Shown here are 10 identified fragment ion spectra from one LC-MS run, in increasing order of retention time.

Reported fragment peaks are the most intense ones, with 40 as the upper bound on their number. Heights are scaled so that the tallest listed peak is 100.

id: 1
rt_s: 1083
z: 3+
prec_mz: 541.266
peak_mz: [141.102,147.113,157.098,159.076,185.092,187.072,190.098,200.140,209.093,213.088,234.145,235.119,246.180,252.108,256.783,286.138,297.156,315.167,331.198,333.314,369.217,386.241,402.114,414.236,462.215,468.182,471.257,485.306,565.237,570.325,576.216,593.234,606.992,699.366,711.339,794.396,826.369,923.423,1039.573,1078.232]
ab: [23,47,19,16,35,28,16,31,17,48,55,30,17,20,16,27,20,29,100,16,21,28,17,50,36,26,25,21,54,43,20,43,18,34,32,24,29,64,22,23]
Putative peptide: KADVVGEPDENHPSK (0.98)
Share of listed intensity explained: 70% | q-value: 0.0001 | Organism: Madurella mycetomatis | Measured neutral mass: 1620.776 Da
Fragment matches:
- 147.113: y1
- 157.098: y3-H2O^2+
- 159.076: int AD-CO
- 185.092: int PS
- 187.072: int AD
- 200.140: b2
- 213.088: int PD
- 234.145: y2
- 235.119: int HP
- 252.108: int NH
- 286.138: int ADV
- 297.156: b3-H2O
- 315.167: b3
- 331.198: y3
- 386.241: a4
- 414.236: b4
- 462.215: y8^2+
- 570.325: b6
- 593.234: int PDENH
- 699.366: b7
- 711.339: y6
- 826.369: y7
- 923.423: y8

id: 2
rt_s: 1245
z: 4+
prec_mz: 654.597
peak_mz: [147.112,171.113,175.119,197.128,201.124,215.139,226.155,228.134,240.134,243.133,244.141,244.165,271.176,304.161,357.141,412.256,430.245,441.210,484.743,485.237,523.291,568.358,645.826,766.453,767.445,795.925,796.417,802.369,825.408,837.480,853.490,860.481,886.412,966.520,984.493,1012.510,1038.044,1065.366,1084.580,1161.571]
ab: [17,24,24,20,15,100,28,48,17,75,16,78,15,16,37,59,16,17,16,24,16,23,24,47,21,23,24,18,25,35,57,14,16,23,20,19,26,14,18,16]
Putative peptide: IELGGAPSGDKPAAEQKEAPKEPAPK (0.90)
Share of listed intensity explained: 55% | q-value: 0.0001 | Organism: Madurella mycetomatis | Measured neutral mass: 2614.359 Da
Fragment matches:
- 147.112: y1
- 171.113: int LG
- 215.139: a2
- 226.155: y2-H2O
- 228.134: int LGG
- 240.134: int PAA
- 243.133: b2
- 244.165: y2
- 357.141: int PSGD
- 412.256: y4
- 485.237: int PSGDK
- 523.291: b6-H2O
- 795.925: y15^2+
- 837.480: y8
- 966.520: y9
- 1038.044: b21^2+

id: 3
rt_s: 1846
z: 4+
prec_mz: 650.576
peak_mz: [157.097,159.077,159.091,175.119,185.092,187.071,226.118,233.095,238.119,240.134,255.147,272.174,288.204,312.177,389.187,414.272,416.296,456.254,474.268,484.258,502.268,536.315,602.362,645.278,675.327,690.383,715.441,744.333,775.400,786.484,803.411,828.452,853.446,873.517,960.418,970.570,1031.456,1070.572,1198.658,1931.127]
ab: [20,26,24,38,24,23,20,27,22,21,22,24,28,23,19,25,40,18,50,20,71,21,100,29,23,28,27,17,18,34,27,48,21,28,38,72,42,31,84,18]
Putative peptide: MEKLPSADGDDNKPMPSAIGELRK (0.90)
Share of listed intensity explained: 49% | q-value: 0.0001 | Organism: Madurella mycetomatis | Measured neutral mass: 2598.275 Da
Fragment matches:
- 157.097: int PS-CO
- 159.077: int SA
- 185.092: int PS
- 187.071: int AD
- 233.095: a2
- 389.187: b3
- 416.296: y3
- 456.254: int GELR
- 484.258: b4-H2O
- 502.268: b4
- 602.362: y5
- 715.441: y6
- 786.484: y7
- 873.517: y8
- 970.570: y9
- 1198.658: y11

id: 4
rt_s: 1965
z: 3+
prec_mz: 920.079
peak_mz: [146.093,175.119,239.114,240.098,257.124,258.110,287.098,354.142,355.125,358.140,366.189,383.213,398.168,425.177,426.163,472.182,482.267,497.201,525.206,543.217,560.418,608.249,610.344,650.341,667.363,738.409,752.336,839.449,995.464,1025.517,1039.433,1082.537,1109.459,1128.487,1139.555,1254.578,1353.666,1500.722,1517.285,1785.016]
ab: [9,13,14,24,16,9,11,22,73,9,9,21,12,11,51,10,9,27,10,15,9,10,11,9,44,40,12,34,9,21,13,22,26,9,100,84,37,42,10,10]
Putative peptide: QQDAAAGGAGGGDAMFVDGGGETAGGAVHAR (0.90)
Share of listed intensity explained: 84% | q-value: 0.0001 | Organism: Madurella mycetomatis | Measured neutral mass: 2757.215 Da
Fragment matches:
- 175.119: y1
- 239.114: b2-H2O
- 240.098: b2-NH3
- 257.124: b2
- 258.110: int DAA
- 287.098: int GGGD
- 354.142: b3-H2O
- 355.125: b3-NH3
- 366.189: y3-NH3
- 383.213: y3
- 425.177: b4-H2O
- 426.163: b4-NH3
- 497.201: b5-NH3
- 610.344: y6
- 650.341: y7-NH3
- 667.363: y7
- 738.409: y8
- 752.336: b9-H2O
- 839.449: y9
- 1025.517: y11
- 1082.537: y12
- 1109.459: b14-H2O
- 1139.555: y13
- 1254.578: y14
- 1353.666: y15
- 1500.722: y16

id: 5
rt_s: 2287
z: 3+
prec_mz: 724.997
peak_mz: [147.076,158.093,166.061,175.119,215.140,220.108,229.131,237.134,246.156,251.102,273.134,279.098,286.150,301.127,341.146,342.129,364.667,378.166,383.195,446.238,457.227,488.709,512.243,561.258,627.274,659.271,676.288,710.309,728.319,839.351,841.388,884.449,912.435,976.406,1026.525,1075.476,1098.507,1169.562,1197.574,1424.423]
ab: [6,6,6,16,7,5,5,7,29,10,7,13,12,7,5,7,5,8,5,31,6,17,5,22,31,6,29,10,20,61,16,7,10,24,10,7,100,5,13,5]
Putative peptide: [+42.0106]-SRPEDTLAADVHYDDAEAR (0.99)
Share of listed intensity explained: 90% | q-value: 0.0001 | Organism: Madurella mycetomatis | Measured neutral mass: 2171.969 Da
Fragment matches:
- 158.093: y1-NH3
- 175.119: y1
- 215.140: int TL
- 229.131: y2-NH3
- 237.134: int VH
- 246.156: y2
- 251.102: int YD-CO
- 273.134: int HY-CO
- 279.098: int YD
- 286.150: b2
- 301.127: int HY
- 342.129: int PED
- 364.667: b6^2+
- 446.238: y4
- 488.709: y8^2+
- 512.243: b4
- 561.258: y5
- 627.274: b5
- 659.271: y6-NH3
- 676.288: y6
- 710.309: b6-H2O
- 728.319: b6
- 839.351: y7
- 841.388: b7
- 884.449: a8
- 912.435: b8
- 976.406: y8
- 1075.476: y9
- 1098.507: b10
- 1197.574: b11

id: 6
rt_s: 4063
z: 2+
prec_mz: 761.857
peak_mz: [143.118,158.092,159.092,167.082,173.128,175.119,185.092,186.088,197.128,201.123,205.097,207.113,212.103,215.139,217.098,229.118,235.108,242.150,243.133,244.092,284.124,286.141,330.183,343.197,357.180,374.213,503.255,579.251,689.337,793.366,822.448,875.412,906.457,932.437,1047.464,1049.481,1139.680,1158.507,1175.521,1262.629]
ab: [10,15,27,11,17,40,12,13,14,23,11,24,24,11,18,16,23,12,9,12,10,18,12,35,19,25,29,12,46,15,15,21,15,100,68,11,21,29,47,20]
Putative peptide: FSLQDGWWEQAR (0.99)
Share of listed intensity explained: 65% | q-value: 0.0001 | Organism: Madurella mycetomatis | Measured neutral mass: 1521.699 Da
Fragment matches:
- 158.092: y1-NH3
- 159.092: immonium W
- 173.128: int SL-CO
- 175.119: y1
- 201.123: int SL
- 207.113: a2
- 217.098: b2-H2O
- 235.108: b2
- 242.150: int LQ
- 244.092: int QD
- 330.183: b3-H2O
- 374.213: y3
- 503.255: y4
- 689.337: y5
- 875.412: y6
- 932.437: y7
- 1047.464: y8
- 1158.507: y9-NH3
- 1175.521: y9

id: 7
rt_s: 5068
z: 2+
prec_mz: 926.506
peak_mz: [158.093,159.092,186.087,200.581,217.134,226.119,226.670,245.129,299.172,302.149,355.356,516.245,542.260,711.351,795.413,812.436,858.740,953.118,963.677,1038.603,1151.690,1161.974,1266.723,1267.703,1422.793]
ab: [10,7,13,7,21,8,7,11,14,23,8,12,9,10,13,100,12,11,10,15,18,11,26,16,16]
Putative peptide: NAPFGVDLLLPQIGGNAR (0.90)
Share of listed intensity explained: 74% | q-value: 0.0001 | Organism: Madurella mycetomatis | Measured neutral mass: 1850.997 Da
Fragment matches:
- 158.093: a2
- 186.087: b2
- 217.134: int PF-CO
- 226.119: int PQ
- 245.129: int PF
- 299.172: int QIG
- 302.149: int PFG
- 516.245: int PFGVD
- 795.413: y8-NH3
- 812.436: y8
- 1038.603: y10
- 1151.690: y11
- 1266.723: y12
- 1422.793: y14

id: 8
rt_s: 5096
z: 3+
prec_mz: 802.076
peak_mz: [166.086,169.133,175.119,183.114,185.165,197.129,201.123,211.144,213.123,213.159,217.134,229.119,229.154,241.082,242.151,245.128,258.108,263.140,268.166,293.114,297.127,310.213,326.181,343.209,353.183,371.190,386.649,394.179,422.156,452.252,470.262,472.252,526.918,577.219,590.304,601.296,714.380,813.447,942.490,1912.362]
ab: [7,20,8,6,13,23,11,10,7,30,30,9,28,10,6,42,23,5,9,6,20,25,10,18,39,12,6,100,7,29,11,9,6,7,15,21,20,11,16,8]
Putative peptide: LSTGELVLYEEEVEVLEEPAR (0.90)
Share of listed intensity explained: 19% | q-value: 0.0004 | Organism: Madurella mycetomatis | Measured neutral mass: 2403.206 Da
Fragment matches:
- 175.119: y1
- 183.114: b2-H2O
- 201.123: b2
- 326.181: y3-NH3
- 343.209: y3
- 472.252: y4
- 601.296: y5
- 714.380: y6
- 813.447: y7
- 942.490: y8

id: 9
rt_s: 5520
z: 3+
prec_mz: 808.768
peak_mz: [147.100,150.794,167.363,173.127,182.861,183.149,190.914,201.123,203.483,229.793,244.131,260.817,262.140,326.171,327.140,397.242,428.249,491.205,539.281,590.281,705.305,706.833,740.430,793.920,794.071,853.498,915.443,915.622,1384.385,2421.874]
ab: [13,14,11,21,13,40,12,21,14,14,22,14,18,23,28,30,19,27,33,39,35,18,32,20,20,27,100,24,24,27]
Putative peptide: ALKDALQIIDDISLPIDVNDDK (0.90)
Share of listed intensity explained: 52% | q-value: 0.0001 | Organism: Madurella mycetomatis | Measured neutral mass: 2423.282 Da
Fragment matches:
- 173.127: int IS-CO
- 201.123: int IS
- 244.131: y2-H2O
- 262.140: y2
- 326.171: int PID
- 428.249: b4
- 491.205: y4
- 539.281: int PIDVN
- 590.281: y5
- 705.305: y6
- 740.430: b7
- 915.443: y8

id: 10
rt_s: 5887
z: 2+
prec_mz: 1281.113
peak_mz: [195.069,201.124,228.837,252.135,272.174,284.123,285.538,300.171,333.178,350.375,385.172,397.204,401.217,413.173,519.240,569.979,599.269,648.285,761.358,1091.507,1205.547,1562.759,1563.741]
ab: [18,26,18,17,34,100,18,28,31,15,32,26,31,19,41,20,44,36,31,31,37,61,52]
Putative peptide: WLTPADISDPFLNSGWLEGEGEK (0.90)
Share of listed intensity explained: 73% | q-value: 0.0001 | Organism: Madurella mycetomatis | Measured neutral mass: 2560.211 Da
Fragment matches:
- 201.124: int IS
- 272.174: a2
- 284.123: int PAD
- 300.171: b2
- 333.178: y3
- 385.172: int TPAD
- 401.217: b3
- 519.240: y5
- 599.269: int PADISD
- 648.285: y6
- 761.358: y7
- 1091.507: y10
- 1205.547: y11
- 1562.759: y14

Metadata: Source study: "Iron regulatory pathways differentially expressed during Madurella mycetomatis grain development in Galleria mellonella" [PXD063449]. Source species: Madurella mycetomatis. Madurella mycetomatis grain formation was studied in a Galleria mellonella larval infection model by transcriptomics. The sample: strain: MM55; material: mycelia; treatment: iron limitation; time: 7 days; medium: iron-deplete yeast nitrogen base with glucose and glutamine, pH 6.5; extract: SDS lysate, FASP tryptic digest. Protease: trypsin. MS/MS on Q Exactive, fragmentation by HCD.